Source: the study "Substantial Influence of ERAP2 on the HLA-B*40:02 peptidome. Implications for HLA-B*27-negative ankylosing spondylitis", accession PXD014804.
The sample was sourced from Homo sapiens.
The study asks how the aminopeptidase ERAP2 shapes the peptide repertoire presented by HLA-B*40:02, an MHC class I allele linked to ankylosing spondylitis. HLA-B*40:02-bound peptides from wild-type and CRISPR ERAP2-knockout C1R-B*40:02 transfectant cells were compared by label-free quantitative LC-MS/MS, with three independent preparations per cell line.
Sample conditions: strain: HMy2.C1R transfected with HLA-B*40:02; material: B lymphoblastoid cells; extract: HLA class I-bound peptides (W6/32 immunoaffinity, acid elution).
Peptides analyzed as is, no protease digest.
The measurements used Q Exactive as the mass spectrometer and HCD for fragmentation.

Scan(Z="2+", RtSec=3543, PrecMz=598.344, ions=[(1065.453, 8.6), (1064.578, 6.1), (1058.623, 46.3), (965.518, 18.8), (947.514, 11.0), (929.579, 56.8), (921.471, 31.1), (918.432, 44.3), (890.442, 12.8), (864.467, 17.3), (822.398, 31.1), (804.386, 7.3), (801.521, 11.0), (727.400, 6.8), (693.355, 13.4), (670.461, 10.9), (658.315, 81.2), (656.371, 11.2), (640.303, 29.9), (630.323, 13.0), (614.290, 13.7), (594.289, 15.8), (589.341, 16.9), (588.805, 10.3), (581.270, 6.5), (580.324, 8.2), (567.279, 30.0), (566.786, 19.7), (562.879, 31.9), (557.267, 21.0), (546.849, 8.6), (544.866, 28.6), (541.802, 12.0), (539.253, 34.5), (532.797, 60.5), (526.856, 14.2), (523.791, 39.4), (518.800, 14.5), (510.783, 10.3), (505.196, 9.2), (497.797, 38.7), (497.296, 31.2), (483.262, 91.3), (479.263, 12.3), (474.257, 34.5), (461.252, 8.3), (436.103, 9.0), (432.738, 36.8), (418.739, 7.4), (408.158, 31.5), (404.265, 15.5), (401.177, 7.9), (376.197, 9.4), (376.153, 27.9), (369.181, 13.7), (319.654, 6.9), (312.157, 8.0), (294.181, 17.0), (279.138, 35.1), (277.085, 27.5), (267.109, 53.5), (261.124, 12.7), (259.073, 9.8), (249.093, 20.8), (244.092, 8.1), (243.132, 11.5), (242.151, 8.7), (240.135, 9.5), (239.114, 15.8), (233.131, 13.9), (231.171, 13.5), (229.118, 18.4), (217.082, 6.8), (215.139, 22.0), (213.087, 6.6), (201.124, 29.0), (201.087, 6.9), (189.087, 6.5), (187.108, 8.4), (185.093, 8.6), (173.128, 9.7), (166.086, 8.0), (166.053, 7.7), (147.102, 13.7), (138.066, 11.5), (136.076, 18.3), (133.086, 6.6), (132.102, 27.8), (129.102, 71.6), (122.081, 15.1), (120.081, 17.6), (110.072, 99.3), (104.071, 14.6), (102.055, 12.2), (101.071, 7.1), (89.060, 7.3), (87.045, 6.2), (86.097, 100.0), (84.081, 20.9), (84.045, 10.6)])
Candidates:
  HEQSRIITVL (99%)
Elemental formula: C52H90N16O16
Monoisotopic mass: 1194.6721 Da
Matched intensity: 38%
Protein: Platelet-activating factor acetylhydrolase 2, cytoplasmic (PAFAH2, Q99487)
Residues: 301-310
Observed mass: 1194.673 Da
Peaks accounted for:
84.045,imm. E-H2O
86.097,imm. L/I
101.071,imm. Q
102.055,imm. E
110.072,imm. H
132.102,y1
231.171,y2
239.114,a2
267.109,b2
319.654,b5 2+
376.197,b6 2+
432.738,b7 2+
474.257,b8-H2O 2+
483.262,b8 2+
523.791,b9-H2O 2+
532.797,b9 2+
589.341,prec-H2O 2+
801.521,y7
864.467,b7
929.579,y8
947.514,b8-H2O
965.518,b8
1058.623,y9
1064.578,b9
Further peaks fit a co-eluting peptide: M[+15.9949]EVEVDGQKF [z=2] - y1 166.086, b2 277.085, y2 294.181, b3 376.153, y4 479.263, b4 505.196, y5 594.289, y6 693.355, y7 822.398, y8 921.471